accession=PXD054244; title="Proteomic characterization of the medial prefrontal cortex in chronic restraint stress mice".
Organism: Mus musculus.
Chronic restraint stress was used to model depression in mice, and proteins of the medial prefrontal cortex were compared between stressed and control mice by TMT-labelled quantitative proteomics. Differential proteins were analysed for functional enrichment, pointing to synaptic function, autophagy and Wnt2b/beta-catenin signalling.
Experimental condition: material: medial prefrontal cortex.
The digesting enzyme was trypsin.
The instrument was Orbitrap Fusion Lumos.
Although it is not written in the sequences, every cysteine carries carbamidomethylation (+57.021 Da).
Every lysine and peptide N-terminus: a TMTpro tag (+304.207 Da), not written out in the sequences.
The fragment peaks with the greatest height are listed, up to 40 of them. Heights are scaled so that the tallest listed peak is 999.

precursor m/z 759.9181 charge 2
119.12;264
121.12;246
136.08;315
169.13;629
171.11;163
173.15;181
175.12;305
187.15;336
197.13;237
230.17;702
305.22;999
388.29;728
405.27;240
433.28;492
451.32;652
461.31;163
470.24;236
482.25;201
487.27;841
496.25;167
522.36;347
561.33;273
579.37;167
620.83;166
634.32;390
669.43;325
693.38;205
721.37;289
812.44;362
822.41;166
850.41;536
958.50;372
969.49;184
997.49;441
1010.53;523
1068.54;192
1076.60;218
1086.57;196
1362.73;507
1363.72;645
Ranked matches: {"QQCEFAK": 0.99}
Mods: only the fixed ones
Formula: C54[13C]14H109N13[15N]4O19S
Theoretical neutral mass: 1517.8157 Da
Intensity explained: 40%
Protein: Adaptin ear-binding coat-associated protein 2 (Necap2, Q9D1J1)
Protein's organism: Mus musculus
Peak labels:
mz,ion
305.22,tag ion
405.27,a1
433.28,b1
451.32,y1
522.36,y2
561.33,b2
669.43,y3
693.38,a3
721.37,b3
822.41,a4
850.41,b4
958.50,y5
969.49,a5
997.49,b5
1068.54,y6-H2O
1086.57,y6